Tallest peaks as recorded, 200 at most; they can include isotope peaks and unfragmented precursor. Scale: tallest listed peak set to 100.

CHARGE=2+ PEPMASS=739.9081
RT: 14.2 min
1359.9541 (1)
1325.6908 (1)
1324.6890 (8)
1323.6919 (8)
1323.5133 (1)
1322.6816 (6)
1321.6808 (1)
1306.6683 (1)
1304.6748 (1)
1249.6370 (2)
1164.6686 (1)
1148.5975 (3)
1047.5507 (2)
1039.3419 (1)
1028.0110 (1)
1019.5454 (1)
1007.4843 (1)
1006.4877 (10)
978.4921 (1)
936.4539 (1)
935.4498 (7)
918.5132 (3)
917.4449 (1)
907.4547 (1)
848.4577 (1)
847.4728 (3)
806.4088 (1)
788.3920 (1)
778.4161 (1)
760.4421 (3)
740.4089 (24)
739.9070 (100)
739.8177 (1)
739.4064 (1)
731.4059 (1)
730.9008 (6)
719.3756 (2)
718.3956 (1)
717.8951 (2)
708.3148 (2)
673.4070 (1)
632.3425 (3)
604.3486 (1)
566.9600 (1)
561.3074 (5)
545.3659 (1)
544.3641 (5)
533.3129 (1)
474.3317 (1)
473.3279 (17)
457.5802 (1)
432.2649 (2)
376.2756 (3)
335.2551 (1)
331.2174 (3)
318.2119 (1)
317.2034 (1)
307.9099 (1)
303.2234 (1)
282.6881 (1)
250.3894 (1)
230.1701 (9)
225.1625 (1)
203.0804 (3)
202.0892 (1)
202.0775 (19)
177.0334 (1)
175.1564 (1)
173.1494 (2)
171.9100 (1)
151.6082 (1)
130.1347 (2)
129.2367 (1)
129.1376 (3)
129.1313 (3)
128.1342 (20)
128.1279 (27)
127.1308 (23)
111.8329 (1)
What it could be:
#1 [TMT6plex]-TTEASSEAPK[TMT6plex]: confident
Chemical formula: C57[13C]8H109N13[15N]2O23
Precursor mass error: -0.9 ppm
Matched intensity: 80%
Backbone bonds with an ion: 9 of 9
Precursor neutral mass: 1477.802 Da
Specificity: one end was not made by the enzyme
Stretches of unproven order: none
Labelled peaks: 739.91 = p^2, 128.13 = reporter, 740.41 = p^2 M+1, 127.13 = reporter, 128.13 = reporter, 473.33 = y2, 1006.49 = b8, 230.17 = tag ion, 935.45 = b7, 730.90 = p-18^2, 544.36 = y3, 561.31 = b3, 847.47 = y6, 918.51 = y7, 129.13 = reporter, 331.22 = b1, 1148.60 = y9, 129.14 = reporter, 760.44 = y5, 376.28 = y1, 632.34 = b4, 719.38 = b5, 432.26 = b2, 130.13 = reporter, 1047.55 = y8, 303.22 = a1, 533.31 = a3, 673.41 = y4, 806.41 = b6, 1007.48 = b8 M+1, 731.41 = p-18^2 M+1, 917.44 = b7-18, 907.45 = a7, 978.49 = a8, 604.35 = a4, 778.42 = a6, 936.45 = b7 M+1, 474.33 = y2 M+1, 545.37 = y3 M+1, 788.39 = b6-18

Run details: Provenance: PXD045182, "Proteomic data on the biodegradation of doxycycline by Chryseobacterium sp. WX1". Sample origin: Chryseobacterium sp. P567. Conditions of this sample: strain: WX1; material: cells; time: 24 h; medium: doxycycline degradation medium. Enzymatic digestion was performed using trypsin. Instrument: Orbitrap Exploris 480, HCD.